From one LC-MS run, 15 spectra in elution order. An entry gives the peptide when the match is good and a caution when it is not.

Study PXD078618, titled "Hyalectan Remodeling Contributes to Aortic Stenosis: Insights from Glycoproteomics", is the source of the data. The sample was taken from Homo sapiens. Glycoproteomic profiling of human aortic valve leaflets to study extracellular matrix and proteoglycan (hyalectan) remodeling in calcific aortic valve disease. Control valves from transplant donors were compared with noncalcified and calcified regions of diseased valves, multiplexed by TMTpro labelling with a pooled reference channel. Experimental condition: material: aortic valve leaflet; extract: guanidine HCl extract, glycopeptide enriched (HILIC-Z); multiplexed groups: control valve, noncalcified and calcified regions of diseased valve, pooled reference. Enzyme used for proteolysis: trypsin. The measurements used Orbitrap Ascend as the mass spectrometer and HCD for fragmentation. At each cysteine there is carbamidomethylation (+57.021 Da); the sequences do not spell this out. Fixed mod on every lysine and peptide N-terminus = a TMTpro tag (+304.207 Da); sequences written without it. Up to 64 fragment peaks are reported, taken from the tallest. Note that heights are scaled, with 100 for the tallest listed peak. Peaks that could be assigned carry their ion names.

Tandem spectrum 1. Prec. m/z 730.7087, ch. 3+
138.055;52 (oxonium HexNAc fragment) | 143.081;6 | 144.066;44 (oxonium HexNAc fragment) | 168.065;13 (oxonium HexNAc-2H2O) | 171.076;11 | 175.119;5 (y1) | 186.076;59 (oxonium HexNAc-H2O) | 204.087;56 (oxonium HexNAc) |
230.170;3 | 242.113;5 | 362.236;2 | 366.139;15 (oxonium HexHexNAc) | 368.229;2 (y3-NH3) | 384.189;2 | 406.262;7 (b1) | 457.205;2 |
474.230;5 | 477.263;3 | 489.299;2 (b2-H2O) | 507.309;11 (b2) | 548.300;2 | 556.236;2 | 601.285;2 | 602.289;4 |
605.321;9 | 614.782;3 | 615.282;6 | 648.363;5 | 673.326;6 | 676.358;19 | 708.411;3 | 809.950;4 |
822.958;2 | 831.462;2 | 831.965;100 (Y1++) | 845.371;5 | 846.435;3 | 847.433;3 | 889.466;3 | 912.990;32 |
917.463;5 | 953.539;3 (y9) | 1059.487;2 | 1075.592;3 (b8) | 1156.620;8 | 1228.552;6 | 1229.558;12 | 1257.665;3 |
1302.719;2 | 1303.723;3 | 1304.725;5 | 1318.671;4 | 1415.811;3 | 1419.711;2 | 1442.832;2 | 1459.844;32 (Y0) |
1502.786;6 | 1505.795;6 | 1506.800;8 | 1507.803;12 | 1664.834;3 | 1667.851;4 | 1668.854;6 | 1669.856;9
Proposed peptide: TTPPTTATPIR, carrying O-linked sugar of composition HexNAc2Hex2 (+730.264 Da) at an undetermined site
Confidence: 90%

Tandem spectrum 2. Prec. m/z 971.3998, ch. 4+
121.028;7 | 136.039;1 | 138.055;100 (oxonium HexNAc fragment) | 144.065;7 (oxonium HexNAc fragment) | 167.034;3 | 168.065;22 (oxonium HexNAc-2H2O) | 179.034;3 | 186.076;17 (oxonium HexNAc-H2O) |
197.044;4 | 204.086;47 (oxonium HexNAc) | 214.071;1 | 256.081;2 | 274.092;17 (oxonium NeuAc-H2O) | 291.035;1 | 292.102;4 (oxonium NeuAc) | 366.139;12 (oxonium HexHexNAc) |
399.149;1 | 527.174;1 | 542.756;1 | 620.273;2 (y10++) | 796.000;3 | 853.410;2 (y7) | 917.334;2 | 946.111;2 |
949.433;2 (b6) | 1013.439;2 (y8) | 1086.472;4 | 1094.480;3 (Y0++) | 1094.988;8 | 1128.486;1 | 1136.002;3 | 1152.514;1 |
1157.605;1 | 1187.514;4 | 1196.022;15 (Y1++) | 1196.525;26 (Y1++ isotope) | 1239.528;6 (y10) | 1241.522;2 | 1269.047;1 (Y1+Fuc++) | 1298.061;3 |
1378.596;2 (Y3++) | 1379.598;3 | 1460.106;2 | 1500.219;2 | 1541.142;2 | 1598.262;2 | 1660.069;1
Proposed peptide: GPN[Glycan:HexNAc3Hex4Fuc1NeuAc1]CSEPECPGNCHLR
Confidence: 90%
Bond coverage: 3 of 15

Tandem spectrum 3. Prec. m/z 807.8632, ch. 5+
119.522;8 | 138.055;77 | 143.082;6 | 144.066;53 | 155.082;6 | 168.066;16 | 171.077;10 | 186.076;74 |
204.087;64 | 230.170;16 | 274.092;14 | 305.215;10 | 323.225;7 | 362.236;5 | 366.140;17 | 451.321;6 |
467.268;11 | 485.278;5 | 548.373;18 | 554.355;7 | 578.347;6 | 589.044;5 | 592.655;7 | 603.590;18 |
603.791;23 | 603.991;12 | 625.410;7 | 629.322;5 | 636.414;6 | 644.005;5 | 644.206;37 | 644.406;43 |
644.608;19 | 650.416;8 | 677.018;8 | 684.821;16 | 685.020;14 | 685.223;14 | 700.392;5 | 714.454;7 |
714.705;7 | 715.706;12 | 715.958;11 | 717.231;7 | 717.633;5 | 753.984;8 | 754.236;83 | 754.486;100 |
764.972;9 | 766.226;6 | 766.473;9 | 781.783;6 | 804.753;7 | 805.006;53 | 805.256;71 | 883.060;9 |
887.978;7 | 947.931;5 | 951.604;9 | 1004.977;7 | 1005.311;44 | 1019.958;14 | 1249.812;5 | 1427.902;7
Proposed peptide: no confident match

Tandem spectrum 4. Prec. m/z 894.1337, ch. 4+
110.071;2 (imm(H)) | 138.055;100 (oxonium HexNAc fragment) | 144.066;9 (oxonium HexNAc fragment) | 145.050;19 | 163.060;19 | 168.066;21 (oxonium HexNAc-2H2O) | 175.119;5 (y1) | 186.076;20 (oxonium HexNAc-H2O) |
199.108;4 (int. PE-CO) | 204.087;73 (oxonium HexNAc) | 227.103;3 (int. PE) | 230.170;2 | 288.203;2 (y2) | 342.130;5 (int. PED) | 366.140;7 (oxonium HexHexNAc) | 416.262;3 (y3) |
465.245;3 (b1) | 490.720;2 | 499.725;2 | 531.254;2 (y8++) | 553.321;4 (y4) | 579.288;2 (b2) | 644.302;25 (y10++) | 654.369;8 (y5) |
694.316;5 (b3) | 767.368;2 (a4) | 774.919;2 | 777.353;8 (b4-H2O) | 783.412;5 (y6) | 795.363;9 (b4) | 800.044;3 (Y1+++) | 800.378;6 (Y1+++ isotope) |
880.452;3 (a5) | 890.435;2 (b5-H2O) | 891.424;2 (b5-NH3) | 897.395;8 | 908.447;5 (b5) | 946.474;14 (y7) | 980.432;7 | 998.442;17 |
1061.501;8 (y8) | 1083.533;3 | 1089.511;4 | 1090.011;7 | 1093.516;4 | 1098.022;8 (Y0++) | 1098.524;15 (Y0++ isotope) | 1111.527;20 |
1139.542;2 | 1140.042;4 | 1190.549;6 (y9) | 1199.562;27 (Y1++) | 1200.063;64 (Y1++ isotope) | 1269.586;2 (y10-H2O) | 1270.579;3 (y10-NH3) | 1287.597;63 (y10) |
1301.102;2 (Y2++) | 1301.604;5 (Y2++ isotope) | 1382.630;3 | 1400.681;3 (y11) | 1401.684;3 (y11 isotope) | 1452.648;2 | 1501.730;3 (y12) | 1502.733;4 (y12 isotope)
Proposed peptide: CN[Glycan:HexNAc2Hex6]DTIPEDYETHQLR
Confidence: 90%
Bond coverage: 14 of 14

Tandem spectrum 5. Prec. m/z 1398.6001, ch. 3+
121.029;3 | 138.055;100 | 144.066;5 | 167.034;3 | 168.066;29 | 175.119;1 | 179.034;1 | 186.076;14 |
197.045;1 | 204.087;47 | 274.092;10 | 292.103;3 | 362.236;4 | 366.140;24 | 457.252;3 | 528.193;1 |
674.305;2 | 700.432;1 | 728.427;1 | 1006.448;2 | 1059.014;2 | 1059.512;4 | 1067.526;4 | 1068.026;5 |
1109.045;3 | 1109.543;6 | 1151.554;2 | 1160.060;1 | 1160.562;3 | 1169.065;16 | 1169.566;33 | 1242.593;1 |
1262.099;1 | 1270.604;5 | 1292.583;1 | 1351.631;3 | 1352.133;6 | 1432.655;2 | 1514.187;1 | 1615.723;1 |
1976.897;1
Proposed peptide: unknown

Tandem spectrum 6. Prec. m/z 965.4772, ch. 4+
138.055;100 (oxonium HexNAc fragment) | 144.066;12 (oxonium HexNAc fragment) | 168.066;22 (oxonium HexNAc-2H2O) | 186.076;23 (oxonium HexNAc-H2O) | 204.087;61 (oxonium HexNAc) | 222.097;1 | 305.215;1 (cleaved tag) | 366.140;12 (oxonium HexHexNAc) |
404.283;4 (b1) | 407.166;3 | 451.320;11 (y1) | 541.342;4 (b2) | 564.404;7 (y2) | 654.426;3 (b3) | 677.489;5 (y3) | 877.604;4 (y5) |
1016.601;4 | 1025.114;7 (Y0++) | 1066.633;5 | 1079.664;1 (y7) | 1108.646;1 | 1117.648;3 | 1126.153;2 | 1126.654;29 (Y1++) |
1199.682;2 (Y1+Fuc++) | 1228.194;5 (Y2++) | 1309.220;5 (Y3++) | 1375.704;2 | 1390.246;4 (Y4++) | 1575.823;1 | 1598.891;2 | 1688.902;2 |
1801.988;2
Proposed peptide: VHIN[Glycan:HexNAc5Hex4Fuc1]TTSDSILLK
Confidence: 90%
Bond coverage: 8 of 12

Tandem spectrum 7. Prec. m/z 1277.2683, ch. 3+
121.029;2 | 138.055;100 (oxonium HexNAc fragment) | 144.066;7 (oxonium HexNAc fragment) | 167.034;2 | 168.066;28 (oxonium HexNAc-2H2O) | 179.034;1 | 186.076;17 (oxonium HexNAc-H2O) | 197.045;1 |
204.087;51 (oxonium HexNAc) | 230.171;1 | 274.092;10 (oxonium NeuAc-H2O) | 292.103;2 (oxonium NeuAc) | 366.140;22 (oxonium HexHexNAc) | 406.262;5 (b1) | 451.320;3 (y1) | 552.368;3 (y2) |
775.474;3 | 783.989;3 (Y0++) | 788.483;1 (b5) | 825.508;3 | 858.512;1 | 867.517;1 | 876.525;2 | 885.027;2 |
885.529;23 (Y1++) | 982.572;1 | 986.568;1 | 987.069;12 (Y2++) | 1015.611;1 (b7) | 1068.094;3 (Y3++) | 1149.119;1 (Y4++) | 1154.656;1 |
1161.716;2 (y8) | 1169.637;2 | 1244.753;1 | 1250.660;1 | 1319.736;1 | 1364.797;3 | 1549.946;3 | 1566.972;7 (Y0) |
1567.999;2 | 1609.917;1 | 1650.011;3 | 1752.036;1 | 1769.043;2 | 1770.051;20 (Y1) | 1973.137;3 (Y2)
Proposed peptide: TPLTANITK, glycosylated (about 2263 Da of glycan, composition uncertain)
Confidence: 90%

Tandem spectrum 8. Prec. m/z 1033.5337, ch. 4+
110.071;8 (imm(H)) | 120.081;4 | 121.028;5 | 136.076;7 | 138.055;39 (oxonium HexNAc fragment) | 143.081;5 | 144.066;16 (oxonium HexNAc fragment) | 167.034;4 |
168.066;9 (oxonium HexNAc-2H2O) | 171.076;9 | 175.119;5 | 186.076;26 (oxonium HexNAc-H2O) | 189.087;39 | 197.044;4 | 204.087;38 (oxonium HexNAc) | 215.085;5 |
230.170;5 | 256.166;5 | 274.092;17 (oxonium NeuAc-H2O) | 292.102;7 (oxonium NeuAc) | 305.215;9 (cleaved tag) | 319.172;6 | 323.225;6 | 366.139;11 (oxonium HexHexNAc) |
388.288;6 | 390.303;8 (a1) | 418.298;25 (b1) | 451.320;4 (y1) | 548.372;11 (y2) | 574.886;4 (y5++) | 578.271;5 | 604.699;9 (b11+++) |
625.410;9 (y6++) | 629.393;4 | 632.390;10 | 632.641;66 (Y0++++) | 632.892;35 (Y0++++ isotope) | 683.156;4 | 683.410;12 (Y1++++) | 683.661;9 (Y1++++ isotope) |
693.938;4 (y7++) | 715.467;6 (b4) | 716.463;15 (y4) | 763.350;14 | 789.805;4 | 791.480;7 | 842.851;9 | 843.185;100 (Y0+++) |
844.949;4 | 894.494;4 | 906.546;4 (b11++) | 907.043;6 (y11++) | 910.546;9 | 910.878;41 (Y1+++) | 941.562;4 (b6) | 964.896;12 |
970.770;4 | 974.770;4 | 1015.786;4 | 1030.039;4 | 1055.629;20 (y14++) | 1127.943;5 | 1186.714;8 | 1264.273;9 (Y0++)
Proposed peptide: IPLSPEVTHTKPAPK, carrying O-linked sugar of composition HexNAc2Hex2NeuAc3 (+1603.551 Da) at an undetermined site
Confidence: 90%

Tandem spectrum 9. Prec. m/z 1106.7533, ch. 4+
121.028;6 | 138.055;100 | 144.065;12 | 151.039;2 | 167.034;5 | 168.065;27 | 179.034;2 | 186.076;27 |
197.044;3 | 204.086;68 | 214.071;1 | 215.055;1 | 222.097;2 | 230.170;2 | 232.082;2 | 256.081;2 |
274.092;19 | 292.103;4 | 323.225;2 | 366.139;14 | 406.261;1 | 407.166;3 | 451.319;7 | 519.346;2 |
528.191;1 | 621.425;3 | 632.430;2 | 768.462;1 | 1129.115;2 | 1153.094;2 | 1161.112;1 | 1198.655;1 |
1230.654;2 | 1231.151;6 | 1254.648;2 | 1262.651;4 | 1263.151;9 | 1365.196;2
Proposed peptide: no peptide assigned

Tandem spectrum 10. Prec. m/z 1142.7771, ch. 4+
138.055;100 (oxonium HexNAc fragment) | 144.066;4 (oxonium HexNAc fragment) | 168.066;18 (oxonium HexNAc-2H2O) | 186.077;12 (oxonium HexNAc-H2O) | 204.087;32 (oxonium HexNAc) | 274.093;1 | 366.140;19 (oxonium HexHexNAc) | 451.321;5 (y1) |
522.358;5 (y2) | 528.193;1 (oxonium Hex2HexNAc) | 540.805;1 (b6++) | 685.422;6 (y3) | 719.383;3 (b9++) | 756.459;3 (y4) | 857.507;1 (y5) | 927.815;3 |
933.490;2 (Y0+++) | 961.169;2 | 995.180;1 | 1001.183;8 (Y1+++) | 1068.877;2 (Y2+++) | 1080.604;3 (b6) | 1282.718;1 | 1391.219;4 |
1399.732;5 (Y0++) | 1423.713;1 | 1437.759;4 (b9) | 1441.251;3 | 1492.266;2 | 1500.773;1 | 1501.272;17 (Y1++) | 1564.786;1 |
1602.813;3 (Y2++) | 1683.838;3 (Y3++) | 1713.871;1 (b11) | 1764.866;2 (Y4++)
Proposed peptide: YELRVDLEDFENNTAYAK, glycosylated (about 1769 Da of glycan, composition uncertain), taking the precursor as the M+1 isotope peak
Confidence: 90%

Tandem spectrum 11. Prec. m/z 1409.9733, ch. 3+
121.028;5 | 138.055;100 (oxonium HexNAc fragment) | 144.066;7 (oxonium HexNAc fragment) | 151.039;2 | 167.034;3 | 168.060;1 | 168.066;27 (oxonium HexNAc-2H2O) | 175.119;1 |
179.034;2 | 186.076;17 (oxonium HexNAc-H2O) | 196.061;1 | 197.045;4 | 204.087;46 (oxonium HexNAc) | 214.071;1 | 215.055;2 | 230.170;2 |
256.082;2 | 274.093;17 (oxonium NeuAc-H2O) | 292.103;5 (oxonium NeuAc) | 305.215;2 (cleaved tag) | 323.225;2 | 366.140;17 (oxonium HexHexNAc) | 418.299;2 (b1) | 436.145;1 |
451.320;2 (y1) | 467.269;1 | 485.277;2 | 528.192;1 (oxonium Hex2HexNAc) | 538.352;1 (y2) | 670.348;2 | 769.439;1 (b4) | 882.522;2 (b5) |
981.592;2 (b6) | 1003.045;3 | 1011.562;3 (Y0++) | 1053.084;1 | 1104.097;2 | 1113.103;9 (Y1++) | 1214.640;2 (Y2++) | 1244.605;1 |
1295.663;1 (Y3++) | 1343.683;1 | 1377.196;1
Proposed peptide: ITYSIVQTN[Glycan:HexNAc4Hex5NeuAc2]CSK selected as M+1
Confidence: 90%
Bond coverage: 6 of 11

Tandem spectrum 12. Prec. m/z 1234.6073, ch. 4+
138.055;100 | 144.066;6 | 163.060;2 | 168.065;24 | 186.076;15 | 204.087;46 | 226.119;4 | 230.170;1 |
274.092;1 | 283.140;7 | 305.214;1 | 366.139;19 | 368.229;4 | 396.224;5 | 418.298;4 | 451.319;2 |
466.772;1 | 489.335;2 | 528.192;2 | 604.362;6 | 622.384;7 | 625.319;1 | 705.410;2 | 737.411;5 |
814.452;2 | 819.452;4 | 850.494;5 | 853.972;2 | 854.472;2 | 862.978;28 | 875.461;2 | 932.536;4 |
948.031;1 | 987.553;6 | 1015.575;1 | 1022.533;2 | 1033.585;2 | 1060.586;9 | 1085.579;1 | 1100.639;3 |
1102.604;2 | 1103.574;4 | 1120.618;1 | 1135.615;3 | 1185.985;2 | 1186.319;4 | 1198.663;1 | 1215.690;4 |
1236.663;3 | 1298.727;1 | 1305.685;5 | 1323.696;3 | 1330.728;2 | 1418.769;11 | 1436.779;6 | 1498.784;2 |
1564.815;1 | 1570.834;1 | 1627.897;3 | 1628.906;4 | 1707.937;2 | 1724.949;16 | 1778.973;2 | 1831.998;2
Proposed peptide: no confident match

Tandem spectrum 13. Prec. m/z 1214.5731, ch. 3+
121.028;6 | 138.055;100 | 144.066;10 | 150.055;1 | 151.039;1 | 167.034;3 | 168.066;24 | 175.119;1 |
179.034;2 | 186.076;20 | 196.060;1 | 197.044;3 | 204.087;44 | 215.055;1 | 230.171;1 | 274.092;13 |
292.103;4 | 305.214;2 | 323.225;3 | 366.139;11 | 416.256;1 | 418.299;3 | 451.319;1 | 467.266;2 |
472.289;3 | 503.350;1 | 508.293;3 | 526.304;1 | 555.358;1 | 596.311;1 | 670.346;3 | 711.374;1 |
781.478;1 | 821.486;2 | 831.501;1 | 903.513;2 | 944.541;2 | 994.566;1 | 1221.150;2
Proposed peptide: no reliable match

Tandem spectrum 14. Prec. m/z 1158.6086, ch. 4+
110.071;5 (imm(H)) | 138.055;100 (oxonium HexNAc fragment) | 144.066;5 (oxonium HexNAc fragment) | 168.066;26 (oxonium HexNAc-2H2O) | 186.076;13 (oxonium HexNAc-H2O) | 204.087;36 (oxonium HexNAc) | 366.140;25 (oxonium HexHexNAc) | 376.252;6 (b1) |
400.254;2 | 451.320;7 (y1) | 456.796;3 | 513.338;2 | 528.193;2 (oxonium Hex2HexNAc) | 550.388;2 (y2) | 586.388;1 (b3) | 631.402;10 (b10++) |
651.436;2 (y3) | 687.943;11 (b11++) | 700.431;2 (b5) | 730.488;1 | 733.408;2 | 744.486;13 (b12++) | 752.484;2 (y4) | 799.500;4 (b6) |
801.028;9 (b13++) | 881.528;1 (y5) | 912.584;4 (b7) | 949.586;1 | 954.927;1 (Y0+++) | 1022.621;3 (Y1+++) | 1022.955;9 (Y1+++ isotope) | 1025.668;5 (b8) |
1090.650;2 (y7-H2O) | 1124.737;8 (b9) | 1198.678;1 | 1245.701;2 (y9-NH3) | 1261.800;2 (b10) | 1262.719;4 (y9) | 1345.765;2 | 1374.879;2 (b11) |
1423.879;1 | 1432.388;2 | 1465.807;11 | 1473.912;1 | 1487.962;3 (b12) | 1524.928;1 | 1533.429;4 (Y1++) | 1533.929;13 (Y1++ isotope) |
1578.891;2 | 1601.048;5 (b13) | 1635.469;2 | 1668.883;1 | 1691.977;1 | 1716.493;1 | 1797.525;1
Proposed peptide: APLGGVILVHLIIPGLNETTVK, glycosylated (about 1769 Da of glycan, composition uncertain)
Confidence: 90%

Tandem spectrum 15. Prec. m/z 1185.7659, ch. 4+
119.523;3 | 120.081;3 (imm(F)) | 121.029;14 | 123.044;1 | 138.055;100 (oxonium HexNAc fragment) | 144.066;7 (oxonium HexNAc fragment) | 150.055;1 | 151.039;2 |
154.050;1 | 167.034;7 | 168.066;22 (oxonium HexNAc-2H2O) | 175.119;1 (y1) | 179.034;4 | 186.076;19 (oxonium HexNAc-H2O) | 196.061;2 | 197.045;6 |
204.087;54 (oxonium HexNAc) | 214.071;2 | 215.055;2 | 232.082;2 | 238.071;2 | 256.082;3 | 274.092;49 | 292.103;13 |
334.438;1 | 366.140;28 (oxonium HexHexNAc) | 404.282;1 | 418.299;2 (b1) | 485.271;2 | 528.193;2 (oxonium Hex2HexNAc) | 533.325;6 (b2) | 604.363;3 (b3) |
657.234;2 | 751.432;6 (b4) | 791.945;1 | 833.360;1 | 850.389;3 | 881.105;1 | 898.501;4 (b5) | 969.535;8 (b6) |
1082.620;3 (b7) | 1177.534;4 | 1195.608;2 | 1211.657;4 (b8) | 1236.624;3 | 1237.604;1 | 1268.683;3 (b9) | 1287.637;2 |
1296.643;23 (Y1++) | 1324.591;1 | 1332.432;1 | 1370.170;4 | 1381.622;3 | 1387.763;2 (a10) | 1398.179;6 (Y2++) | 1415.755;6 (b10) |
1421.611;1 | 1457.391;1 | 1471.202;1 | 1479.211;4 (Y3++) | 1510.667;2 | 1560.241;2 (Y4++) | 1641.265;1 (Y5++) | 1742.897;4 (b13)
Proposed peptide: LDAFFALEGFPTEPNSSSR, glycosylated (about 2351 Da of glycan, composition uncertain)
Confidence: 90%